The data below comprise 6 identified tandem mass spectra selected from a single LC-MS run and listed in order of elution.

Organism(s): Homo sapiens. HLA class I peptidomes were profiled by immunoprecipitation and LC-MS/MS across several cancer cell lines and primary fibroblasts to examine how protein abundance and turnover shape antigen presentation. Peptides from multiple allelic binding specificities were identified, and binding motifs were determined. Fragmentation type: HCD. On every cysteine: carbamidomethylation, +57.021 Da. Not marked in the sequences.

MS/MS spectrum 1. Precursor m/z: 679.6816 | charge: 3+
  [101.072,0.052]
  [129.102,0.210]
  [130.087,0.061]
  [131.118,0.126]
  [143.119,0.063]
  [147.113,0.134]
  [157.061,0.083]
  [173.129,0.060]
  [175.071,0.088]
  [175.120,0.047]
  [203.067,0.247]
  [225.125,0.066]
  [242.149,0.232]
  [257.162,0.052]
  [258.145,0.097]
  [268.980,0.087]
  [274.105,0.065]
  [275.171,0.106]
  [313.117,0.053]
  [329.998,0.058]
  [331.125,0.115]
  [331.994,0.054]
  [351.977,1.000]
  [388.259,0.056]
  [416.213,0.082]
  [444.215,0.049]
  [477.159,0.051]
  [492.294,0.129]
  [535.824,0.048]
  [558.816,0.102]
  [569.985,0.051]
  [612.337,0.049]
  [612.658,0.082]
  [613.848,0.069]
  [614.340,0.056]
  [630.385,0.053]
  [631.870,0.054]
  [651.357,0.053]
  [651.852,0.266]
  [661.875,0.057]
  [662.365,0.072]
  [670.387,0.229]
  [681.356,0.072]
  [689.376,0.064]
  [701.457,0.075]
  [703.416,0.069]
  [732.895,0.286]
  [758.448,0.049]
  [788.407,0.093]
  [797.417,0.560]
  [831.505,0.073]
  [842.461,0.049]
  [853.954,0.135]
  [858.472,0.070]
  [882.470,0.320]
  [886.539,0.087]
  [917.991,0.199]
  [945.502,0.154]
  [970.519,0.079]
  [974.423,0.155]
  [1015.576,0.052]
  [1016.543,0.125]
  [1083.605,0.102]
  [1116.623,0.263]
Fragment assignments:
- y1, 147.113
- y6, 703.416
- y7, 831.505
- y11^2, 631.870
- y12^2, 689.376
- y13^2, 732.895
- y14^2, 797.417
- y15^2, 853.954
- y16^2, 882.470
- y17^2, 917.991
- b2, 203.067
- b3, 274.105
- b4, 331.125
- b5, 444.215
- y1-H2O, 129.102
- y1-NH3, 130.087
- y14-H2O^2, 788.407
- b4-H2O, 313.117
- a2, 175.071
- a5, 416.213
Peptide call: SDAGLESDTAMKKGETLRK
ID confidence: confident
Precursor error: +1.1 ppm
Likely co-fragmented peptide: LQTEKQELLQK, 2+, precursor 679.39. Ions: b2 242.149, y2 275.171, y3 388.259, y5 630.385, y7 886.539, b8 970.519, y8 1015.576, b9 1083.605, y9 1116.623

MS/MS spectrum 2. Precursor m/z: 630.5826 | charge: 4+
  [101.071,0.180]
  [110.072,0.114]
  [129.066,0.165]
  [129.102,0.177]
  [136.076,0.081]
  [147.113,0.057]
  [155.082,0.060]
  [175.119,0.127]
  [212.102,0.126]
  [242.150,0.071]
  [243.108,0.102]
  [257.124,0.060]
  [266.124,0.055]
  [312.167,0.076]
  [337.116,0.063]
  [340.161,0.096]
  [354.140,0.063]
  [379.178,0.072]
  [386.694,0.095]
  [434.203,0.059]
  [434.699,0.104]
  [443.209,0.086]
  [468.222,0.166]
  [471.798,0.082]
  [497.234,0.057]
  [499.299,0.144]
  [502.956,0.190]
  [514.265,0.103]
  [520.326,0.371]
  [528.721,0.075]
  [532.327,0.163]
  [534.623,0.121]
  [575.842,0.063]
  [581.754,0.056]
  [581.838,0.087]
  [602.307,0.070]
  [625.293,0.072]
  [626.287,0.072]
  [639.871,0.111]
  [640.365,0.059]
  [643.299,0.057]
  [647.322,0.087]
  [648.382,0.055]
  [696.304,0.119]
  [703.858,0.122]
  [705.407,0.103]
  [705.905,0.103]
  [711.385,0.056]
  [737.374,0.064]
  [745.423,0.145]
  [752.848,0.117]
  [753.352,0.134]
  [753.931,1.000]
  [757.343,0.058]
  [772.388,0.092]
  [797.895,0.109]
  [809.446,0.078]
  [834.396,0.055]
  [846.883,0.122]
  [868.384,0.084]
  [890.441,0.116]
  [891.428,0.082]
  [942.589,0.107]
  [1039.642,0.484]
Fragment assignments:
- y1, 175.119
- y4, 532.327
- y8, 942.589
- y8^2, 471.798
- y9, 1039.642
- y9^2, 520.326
- y11^2, 648.382
- y12^2, 705.407
- y13^2, 753.931
- y13^3, 502.956
- b5, 514.265
- b6, 643.299
- b7, 757.343
- y10-NH3^2, 575.842
- y11-NH3^2, 639.871
- y13-NH3^2, 745.423
- y14-NH3^2, 809.446
- b5-NH3, 497.234
- b6-H2O, 625.293
- b6-NH3, 626.287
- b8-NH3, 868.384
- int(PG), 155.082
- int(PN), 212.102
- int(NQ), 243.108
- int(QQ), 257.124
- int(QPN), 340.161
- int(NQQP), 468.222
- imm. Q, 101.071
- y12^2 13C, 705.905
Peptide call: LGTNQENQQPNQQPPGKKPFLR
ID confidence: fairly confident
Precursor error: -1.1 ppm

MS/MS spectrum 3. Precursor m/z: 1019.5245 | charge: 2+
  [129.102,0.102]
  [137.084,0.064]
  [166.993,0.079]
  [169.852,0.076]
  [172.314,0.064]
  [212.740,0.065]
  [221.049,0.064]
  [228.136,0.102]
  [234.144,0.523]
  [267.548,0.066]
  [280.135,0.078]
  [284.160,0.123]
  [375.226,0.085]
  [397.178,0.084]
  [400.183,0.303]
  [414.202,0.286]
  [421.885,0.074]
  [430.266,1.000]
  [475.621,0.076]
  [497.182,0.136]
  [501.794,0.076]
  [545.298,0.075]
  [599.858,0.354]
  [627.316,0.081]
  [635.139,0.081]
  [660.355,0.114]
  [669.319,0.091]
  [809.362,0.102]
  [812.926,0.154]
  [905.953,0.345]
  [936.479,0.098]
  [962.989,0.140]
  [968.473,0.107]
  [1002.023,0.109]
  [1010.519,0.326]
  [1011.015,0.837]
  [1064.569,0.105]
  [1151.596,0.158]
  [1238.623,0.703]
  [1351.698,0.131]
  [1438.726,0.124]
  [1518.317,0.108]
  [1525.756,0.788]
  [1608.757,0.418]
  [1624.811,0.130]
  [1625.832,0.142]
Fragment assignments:
- y2, 234.144
- y4, 430.266
- y6, 660.355
- y8, 936.479
- y9, 1064.569
- y10, 1151.596
- y11, 1238.623
- y12, 1351.698
- y13, 1438.726
- y14, 1525.756
- y15, 1624.811
- y15^2, 812.926
- y17^2, 905.953
- y18^2, 962.989
- b2, 228.136
- b4, 414.202
- b15, 1608.757
- y1-H2O, 129.102
- b4-NH3, 397.178
- b7-H2O, 669.319
- p-H2O^2, 1010.519
- p-NH3^2, 1011.015
- int(PVS), 284.160
- int(NGEV), 400.183
Peptide call: INGEVSSISSKFETEPVSK
ID confidence: confident
Precursor error: +3.8 ppm

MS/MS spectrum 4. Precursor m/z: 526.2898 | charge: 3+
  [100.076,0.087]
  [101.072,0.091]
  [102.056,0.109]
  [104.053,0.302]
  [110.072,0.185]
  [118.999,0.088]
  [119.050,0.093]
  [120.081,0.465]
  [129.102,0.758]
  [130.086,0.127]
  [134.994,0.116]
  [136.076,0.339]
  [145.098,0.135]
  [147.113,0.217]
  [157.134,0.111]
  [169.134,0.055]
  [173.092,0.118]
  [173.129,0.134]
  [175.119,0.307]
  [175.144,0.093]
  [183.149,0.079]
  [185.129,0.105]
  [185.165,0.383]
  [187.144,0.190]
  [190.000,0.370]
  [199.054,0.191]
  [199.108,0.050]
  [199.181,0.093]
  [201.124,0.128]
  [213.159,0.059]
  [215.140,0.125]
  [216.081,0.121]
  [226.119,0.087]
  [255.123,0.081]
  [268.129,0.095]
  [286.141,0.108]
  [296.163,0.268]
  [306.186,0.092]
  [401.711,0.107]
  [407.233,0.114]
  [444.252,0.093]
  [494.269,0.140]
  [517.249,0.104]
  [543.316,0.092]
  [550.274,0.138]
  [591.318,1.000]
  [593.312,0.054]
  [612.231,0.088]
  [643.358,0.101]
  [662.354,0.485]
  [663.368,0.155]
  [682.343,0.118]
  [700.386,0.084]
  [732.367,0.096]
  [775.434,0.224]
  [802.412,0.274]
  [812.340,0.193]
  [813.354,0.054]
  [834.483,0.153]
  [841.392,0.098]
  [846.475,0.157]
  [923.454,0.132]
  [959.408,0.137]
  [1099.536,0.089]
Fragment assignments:
- y1, 147.113
- y3, 407.233
- y4, 494.269
- y5, 591.318
- y5^2, 296.163
- y6, 662.354
- y7, 775.434
- y8, 846.475
- b4, 517.249
- b7, 802.412
- b7^2, 401.711
- y1-H2O, 129.102
- y1-NH3, 130.086
- imm. Q, 101.072
- imm. E, 102.056
- imm. M, 104.053
Peptide call: MQKEITALAPSIM[+15.9949]K
ID confidence: fairly confident
Precursor error: +7.1 ppm

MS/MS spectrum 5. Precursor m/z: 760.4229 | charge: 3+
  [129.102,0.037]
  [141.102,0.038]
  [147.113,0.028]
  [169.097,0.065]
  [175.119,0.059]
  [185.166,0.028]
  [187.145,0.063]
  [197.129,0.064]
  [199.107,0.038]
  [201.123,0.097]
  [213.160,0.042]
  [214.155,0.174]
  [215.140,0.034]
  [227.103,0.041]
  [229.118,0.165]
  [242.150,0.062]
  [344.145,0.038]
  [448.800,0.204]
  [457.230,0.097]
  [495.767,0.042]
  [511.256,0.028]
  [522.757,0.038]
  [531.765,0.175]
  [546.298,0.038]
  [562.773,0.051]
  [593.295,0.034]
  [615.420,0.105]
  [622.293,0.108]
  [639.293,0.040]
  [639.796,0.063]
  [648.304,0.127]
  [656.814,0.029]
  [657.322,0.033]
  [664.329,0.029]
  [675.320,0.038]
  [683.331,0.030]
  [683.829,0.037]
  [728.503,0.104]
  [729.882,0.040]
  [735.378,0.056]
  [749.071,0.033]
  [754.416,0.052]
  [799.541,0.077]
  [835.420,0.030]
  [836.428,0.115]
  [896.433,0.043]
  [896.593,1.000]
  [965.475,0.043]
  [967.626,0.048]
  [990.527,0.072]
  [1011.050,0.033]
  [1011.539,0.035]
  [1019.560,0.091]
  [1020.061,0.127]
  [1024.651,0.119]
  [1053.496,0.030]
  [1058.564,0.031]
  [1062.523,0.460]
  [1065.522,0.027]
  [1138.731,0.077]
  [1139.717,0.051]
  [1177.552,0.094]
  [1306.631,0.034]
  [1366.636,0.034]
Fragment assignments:
- y1, 175.119
- y5, 615.420
- y6, 728.503
- y7, 799.541
- y8, 896.593
- y8^2, 448.800
- y9, 967.626
- y10, 1024.651
- y20^2, 1019.560
- b2, 242.150
- b13^2, 656.814
- y20-NH3^2, 1011.050
- b5-NH3, 511.256
- b10-NH3, 1053.496
- b11-NH3^2, 562.773
- b13-NH3^2, 648.304
- b14-NH3, 1366.636
- b14-H2O^2, 683.331
- a2, 214.155
- p-H2O^3, 754.416
- int(AP-CO), 141.102
- int(AP), 169.097
- int(IT-CO), 187.145
- int(IT-H2O), 197.129
- int(IT), 215.140
- b14-H2O^2 13C, 683.829
- y20^2 13C, 1020.061
Peptide call: QIANTKGNENANGAPAITLLIR
ID confidence: fairly confident
Precursor error: +3.3 ppm

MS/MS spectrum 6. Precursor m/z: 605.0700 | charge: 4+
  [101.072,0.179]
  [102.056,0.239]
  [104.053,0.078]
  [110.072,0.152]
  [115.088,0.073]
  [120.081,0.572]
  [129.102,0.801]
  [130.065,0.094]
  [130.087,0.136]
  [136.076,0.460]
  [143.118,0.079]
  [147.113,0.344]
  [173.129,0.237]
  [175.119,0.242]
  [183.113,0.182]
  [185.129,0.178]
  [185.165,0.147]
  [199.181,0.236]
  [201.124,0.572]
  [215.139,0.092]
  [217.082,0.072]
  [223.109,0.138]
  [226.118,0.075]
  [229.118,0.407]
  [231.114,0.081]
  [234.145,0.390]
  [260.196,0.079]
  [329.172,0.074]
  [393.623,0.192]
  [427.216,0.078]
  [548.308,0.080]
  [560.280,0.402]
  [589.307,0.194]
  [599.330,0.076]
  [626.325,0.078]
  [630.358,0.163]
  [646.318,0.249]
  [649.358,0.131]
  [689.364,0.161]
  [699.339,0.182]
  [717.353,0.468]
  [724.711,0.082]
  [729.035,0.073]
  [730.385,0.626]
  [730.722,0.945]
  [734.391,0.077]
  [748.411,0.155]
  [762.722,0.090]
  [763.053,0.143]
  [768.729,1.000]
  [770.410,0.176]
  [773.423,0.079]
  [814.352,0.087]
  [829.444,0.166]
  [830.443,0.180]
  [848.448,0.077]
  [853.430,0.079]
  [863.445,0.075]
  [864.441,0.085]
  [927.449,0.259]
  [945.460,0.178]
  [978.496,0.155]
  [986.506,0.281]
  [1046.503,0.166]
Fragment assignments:
- y1, 147.113
- y2, 234.145
- y5, 548.308
- y6, 649.358
- y8, 863.445
- y11^2, 589.307
- y13^2, 689.364
- y21^3, 730.385
- y22^3, 768.729
- b2, 229.118
- b9, 927.449
- y1-H2O, 129.102
- y1-NH3, 130.087
- a2, 201.124
- imm. E, 102.056
- y21^3 13C, 730.722
Peptide call: LDAGRLEGDLSLADKDVTAKDSK
ID confidence: confident
Precursor error: +2.6 ppm